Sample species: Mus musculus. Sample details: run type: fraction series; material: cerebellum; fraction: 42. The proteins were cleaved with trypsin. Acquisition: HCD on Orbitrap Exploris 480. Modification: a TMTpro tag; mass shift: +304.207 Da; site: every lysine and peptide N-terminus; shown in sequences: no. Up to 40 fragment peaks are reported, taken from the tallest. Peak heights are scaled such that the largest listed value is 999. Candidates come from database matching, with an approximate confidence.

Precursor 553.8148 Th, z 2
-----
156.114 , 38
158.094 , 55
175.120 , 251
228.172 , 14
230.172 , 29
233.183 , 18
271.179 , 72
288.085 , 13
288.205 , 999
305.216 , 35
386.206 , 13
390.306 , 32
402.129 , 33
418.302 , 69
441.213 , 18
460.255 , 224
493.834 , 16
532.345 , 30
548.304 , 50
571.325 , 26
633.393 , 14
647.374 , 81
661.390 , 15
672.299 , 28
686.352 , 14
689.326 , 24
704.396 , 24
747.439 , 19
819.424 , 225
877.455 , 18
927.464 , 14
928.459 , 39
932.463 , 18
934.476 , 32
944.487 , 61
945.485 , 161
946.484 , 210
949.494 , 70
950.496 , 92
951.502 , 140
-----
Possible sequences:
1) INDGDLR (0.99)
Monoisotopic mass: 1105.6052 Da | Matched intensity: 66% | Cleavages seen: 6 of 6 | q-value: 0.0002 | Source protein: Partitioning defective 3 homolog (Pard3, Q99NH2) | Location: 327-333 | Protein's organism: Mus musculus | Precursor neutral mass: 1105.615 Da | Stretches of unproven order: none
Peak identities: y1-NH3 158.094, y1 175.120, y2-NH3 271.179, internal-DGD 288.085, y2 288.205, cleaved tag 305.216, y3-NH3 386.206, a1 390.306, internal-NDGD 402.129, b1 418.302, y4 460.255, b2 532.345, b3 647.374, y6-NH3 672.299, y6 689.326, b4 704.396, b5 819.424